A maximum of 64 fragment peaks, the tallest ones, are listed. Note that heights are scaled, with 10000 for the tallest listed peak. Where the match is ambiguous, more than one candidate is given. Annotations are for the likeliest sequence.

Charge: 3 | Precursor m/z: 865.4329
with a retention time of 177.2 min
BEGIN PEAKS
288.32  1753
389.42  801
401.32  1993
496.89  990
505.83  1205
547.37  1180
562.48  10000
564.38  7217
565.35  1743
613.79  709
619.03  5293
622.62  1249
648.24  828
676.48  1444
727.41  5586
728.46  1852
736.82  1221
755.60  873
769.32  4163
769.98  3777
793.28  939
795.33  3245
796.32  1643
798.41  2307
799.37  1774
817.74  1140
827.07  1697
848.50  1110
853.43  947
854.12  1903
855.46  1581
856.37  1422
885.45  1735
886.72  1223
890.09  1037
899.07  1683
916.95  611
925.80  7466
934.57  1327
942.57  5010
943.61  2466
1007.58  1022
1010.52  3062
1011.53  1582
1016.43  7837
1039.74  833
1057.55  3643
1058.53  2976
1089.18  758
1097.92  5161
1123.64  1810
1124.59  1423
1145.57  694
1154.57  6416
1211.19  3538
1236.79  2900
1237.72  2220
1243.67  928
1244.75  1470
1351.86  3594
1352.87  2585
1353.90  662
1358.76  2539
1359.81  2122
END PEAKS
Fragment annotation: 288.32 y2 +LR | 401.32 y3 +I | 564.38 y4 +Y | 727.41 y5 +Y | 798.41 y6 +A | 885.45 y7 +S | 942.57 y8 +G | 1057.55 y9 +D | 1243.67 y10 +W | 622.62 y10^2 | 1358.76 y11 +D | 736.82 y12^2 +L | 793.28 y13^2 +L | 1089.18 y18^2 | 648.24 b4 | 795.33 b5 +F | 1010.52 b7 +SQ | 1123.64 b8 +L | 562.48 b8^2 | 1236.79 b9 +L | 619.03 b9^2 | 676.48 b10^2 +D | 769.32 b11^2 +W | 827.07 b12^2 +D | 855.46 b13^2 +G | 899.07 b14^2 +S | 934.57 b15^2 +A | 1016.43 b16^2 +Y | 1097.92 b17^2 +Y | 890.09 b14-H2O^2 | 547.37 b3 or y4-NH3 | 565.35 y4 isotope | 728.46 y5 isotope | 796.32 b5 isotope | 943.61 y8 isotope | 1011.53 b7 isotope | 1058.53 y9 isotope | 1124.59 b8 isotope | 1237.72 b9 isotope | 1359.81 y11 isotope
Hits:
#1 [+229.1629]-GMETFSQLLDWDGSAYYILR, high
Modifications: a TMT 6/10/11-plex tag on the N-terminus
Calculated mass: 2593.2726 Da
Error: +1.7 ppm
Explained intensity: 70%
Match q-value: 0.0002
Source protein: beta-N-acetylhexosaminidase (PAPYR_883, A0ABQ8UT37)
Position in protein: 447-466
Species: Paratrimastix pyriformis

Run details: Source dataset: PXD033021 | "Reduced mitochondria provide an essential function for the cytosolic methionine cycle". The sample was prepared from Paratrimastix pyriformis. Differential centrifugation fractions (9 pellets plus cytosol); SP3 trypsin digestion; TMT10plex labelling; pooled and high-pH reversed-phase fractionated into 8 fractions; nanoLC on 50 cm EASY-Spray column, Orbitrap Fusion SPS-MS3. Experimental condition: material: cells; tmt channels: differential centrifugation subcellular fractions (LOPIT). Enzyme: trypsin. MS2 spectra: CID, acquired on Orbitrap Fusion. Expect fragment mass errors of up to 0.5 m/z.